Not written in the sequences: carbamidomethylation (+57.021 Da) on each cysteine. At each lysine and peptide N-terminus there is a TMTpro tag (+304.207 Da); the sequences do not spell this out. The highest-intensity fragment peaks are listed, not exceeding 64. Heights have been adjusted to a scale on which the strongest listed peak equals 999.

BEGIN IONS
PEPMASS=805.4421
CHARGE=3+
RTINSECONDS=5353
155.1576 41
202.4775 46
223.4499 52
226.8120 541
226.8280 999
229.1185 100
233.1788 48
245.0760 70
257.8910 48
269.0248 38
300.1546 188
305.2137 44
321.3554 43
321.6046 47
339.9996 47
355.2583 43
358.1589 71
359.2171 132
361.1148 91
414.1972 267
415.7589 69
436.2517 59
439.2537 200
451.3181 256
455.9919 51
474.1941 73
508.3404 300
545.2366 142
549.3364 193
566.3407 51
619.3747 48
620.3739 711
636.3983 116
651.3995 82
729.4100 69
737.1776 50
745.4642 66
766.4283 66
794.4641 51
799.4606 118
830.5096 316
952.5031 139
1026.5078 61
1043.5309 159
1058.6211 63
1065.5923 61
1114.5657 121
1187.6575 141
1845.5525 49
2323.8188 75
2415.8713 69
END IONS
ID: MIAPILDEIADEYQGK 99%
Mods: only the fixed ones | Molecular formula: C96[13C]14H178N20[15N]4O33S | Error: -0.6 ppm | Explained intensity: 45% | Backbone bonds with an ion: 12 of 15 | Neutral mass: 2413.304 Da | Order taken from the database: P4-I5, L6-D7, D11-E12
Assigned peaks:
620.37 b3
830.51 b5
508.34 y2
451.32 y1
439.25 PILD internal
549.34 b2
300.15 IAD internal
1043.53 y6
1187.66 b8
1114.57 y7
799.46 y4
636.40 y3
358.16 LDE internal
1058.62 b7
1026.51 y6-17
436.25 b1
619.37 y3-17
305.21 cleaved tag

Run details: Proteins were proteolysed with trypsin. The mass spectrometer was Orbitrap Fusion Lumos.